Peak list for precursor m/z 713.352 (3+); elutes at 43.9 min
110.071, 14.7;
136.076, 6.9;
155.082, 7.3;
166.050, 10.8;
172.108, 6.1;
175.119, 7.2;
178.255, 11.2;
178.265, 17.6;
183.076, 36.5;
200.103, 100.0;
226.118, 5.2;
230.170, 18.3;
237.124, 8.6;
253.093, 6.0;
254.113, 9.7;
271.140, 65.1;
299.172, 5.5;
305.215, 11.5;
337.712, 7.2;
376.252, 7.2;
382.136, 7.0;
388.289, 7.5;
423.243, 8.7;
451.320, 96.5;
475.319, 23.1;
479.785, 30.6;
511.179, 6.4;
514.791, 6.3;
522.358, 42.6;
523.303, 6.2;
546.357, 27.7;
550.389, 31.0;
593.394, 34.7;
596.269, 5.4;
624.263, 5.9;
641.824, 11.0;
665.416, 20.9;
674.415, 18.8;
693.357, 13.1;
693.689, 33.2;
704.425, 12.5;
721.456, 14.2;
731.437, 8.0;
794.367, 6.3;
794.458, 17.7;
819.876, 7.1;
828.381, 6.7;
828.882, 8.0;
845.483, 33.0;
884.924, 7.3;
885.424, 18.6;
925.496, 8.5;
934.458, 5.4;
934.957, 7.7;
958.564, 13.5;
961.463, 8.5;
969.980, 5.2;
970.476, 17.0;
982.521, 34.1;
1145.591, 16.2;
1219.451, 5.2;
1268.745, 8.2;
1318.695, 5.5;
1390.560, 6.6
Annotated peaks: y1 (451.32); y2 (550.39); y3 (665.42); y4 (794.46); y5 (925.50); y6 (982.52); y7 (1145.59); y8++ (641.82); y11++ (828.38); y12++ (884.92); y13++ (934.46); y14++ (969.98); b2 (200.10); b3 (271.14); y14-NH3++ (961.46); b2-NH3 (183.08); b3-NH3 (254.11); a2 (172.11); int. DH (253.09); int. QAV (299.17); int. EDH (382.14); int. EEDH (511.18); immonium H (110.07); immonium Y (136.08); cleaved tag (305.22); y11++ isotope (828.88); y13++ isotope (934.96)
Top hit: AQAVLEEDHYGMEDVK[TMTpro]
Probability: 0.99
Alternative assignments: none close
Formula: C86[13C]7H145N21[15N]2O32S
Theoretical neutral mass: 2137.0322 Da
Cleavages seen: 12 of 15
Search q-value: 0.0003
From protein: Lon protease homolog, mitochondrial (Lonp1, Q8CGK3)
Residues: 472-487
Taxon: Mus musculus
Precursor neutral mass: 2137.034 Da
Order not shown by the fragments: A1-Q2, E6-D8

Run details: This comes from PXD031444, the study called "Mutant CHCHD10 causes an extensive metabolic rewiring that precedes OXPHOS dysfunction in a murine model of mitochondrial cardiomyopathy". The sample was taken from Mus musculus. Experimental condition: material: heart. For digestion, trypsin was used. Mass spectrometer Orbitrap Fusion Lumos, fragmentation HCD.